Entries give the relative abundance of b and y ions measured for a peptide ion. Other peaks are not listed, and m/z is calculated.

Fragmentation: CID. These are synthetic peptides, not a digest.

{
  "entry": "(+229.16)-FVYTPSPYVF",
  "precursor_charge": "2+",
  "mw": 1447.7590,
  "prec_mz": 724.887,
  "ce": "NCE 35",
  "peaks": [[476.307, 100, "b2"], [525.271, 500, "y4"], [612.303, 200, "y5"], [639.370, 300, "b3"], [709.356, 500, "y6"], [740.418, 999, "b4"], [810.403, 200, "y7"], [924.503, 999, "b6"], [1184.619, 400, "b8"]]
}

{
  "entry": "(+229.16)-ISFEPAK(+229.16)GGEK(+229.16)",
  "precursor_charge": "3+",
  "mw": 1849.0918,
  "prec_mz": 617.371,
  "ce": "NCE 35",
  "peaks": [[343.254, 190, "b1"], [376.276, 160, "y1"], [430.286, 100, "b2"], [488.813, 140, "y5++"], [505.318, 30, "y2"], [524.332, 40, "y6++"], [562.340, 70, "y3"], [572.858, 769, "y7++"], [577.355, 90, "b3"], [619.361, 10, "y4"], [637.379, 130, "y8++"], [644.887, 80, "b8++"], [673.398, 40, "b9++"], [706.397, 509, "b4"], [710.914, 190, "y9++"], [737.919, 200, "b10++"], [754.430, 999, "y10++"], [803.450, 20, "b5"], [874.487, 40, "b6"], [976.619, 10, "y5"], [1144.709, 50, "y7"]]
}

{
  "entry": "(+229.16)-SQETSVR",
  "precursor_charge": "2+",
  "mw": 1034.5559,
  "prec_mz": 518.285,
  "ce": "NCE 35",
  "peaks": [[175.119, 360, "y1"], [231.637, 10, "y4++"], [274.187, 70, "y2"], [317.202, 100, "b1"], [361.219, 70, "y3"], [445.261, 270, "b2"], [462.267, 999, "y4"], [574.303, 969, "b3"], [591.310, 90, "y5"], [675.351, 290, "b4"], [719.368, 130, "y6"], [762.383, 729, "b5"], [861.452, 549, "b6"]]
}

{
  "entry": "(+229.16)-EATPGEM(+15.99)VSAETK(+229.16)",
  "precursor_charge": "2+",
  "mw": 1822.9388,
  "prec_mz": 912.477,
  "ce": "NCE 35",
  "peaks": [[359.213, 270, "b1"], [376.276, 130, "y1"], [430.250, 390, "b2"], [477.323, 350, "y2"], [531.298, 999, "b3"], [606.366, 130, "y3"], [628.350, 20, "b4"], [647.332, 140, "y10++"], [677.403, 130, "y4"], [685.372, 60, "b5"], [697.855, 30, "y11++"], [764.435, 340, "y5"], [814.414, 290, "b6"], [863.504, 160, "y6"], [961.450, 60, "b7"], [1010.539, 100, "y7"], [1060.518, 110, "b8"], [1139.582, 30, "y8"], [1147.550, 30, "b9"], [1196.603, 40, "y9"], [1218.587, 30, "b10"], [1293.656, 789, "y10"], [1347.630, 150, "b11"], [1394.703, 100, "y11"], [1448.678, 50, "b12"], [1465.741, 80, "y12"]]
}

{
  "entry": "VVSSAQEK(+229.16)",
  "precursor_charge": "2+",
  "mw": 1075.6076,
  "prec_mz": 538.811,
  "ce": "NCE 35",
  "peaks": [[199.144, 120, "b2"], [286.176, 70, "b3"], [352.711, 80, "y4++"], [373.208, 30, "b4"], [376.276, 509, "y1"], [396.227, 30, "y5++"], [439.743, 999, "y6++"], [444.245, 250, "b5"], [489.277, 90, "y7++"], [505.318, 529, "y2"], [572.304, 160, "b6"], [633.377, 709, "y3"], [701.346, 210, "b7"], [704.414, 180, "y4"], [791.446, 170, "y5"], [878.478, 380, "y6"]]
}

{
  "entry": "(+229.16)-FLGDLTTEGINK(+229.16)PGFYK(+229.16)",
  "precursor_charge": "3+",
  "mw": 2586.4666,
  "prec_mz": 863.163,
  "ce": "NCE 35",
  "peaks": [[376.276, 120, "y1"], [377.239, 190, "b1"], [420.744, 20, "y5++"], [490.323, 140, "b2"], [539.339, 110, "y2"], [547.344, 50, "b3"], [599.373, 180, "y6++"], [656.395, 240, "y7++"], [662.371, 669, "b4"], [686.407, 70, "y3"], [712.937, 50, "y8++"], [741.448, 629, "y9++"], [743.429, 80, "y4"], [775.455, 100, "b5"], [805.969, 110, "y10++"], [840.482, 999, "y5"], [856.493, 80, "y11++"], [874.503, 430, "b12++"], [876.503, 70, "b6"], [907.017, 180, "y12++"], [923.030, 20, "b13++"], [951.540, 60, "b14++"], [963.559, 789, "y13++"], [977.551, 40, "b7"], [1021.072, 50, "y14++"], [1025.075, 130, "b15++"], [1049.583, 280, "y15++"], [1106.125, 280, "y16++"], [1106.593, 649, "b8"], [1163.615, 60, "b9"], [1197.740, 110, "y6"], [1276.699, 100, "b10"], [1311.782, 120, "y7"], [1390.742, 80, "b11"], [1481.888, 30, "y9"], [1610.931, 10, "y10"], [1748.000, 20, "b12"]]
}

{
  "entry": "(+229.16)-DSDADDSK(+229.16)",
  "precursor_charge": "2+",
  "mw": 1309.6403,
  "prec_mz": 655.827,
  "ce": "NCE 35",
  "peaks": [[345.197, 170, "b1"], [347.184, 40, "y4++"], [376.276, 150, "y1"], [432.229, 70, "b2"], [440.216, 10, "y6++"], [463.308, 999, "y2"], [483.733, 30, "y7++"], [547.256, 919, "b3"], [578.335, 659, "y3"], [618.293, 200, "b4"], [693.362, 80, "y4"], [733.320, 430, "b5"], [764.399, 559, "y5"], [848.347, 779, "b6"], [879.426, 70, "y6"], [935.379, 60, "b7"], [966.458, 140, "y7"]]
}